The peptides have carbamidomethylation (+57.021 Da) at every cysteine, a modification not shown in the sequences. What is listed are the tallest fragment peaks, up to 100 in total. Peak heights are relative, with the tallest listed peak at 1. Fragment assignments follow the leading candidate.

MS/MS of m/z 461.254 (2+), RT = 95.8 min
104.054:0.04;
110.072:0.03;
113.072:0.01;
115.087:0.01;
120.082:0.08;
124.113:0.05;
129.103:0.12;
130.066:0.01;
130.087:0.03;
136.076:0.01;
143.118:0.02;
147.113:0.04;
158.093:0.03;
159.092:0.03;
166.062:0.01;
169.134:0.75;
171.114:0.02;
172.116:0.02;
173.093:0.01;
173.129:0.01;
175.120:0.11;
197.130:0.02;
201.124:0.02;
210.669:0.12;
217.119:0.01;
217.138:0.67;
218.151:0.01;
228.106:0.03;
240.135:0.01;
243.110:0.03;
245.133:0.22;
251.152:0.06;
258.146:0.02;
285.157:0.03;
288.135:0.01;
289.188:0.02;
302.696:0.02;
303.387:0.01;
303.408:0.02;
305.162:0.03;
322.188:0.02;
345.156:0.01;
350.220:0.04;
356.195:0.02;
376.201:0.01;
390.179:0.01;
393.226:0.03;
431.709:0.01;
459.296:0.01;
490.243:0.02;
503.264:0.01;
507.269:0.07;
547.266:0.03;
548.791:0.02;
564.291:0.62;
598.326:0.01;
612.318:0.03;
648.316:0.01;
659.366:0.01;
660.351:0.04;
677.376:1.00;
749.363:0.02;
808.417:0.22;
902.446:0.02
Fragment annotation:
175.120	y1
322.188	y2
393.226	y3
507.269	y4
564.291	y5
677.376	y6
808.417	y7
245.133	b2
158.093	y1-NH3
305.162	y2-NH3
376.201	y3-NH3
490.243	y4-NH3
547.266	y5-NH3
660.351	y6-NH3
217.138	a2
143.118	internal IG-CO
171.114	internal IG
243.110	internal GNA
285.157	internal IGN
356.195	internal IGNA
390.179	internal GNAF
104.054	imm M
120.082	imm F
Ranked matches:
1. LMIGNAFR - 99%
Mods: none | Chemical formula: C41H68N12O10S | Bond coverage: 7 of 7 | Stretches of unproven order: none

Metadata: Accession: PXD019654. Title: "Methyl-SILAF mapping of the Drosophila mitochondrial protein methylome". The sample material stems from Drosophila melanogaster. Enzymatic digestion was performed using trypsin. Spectra were acquired by HCD fragmentation.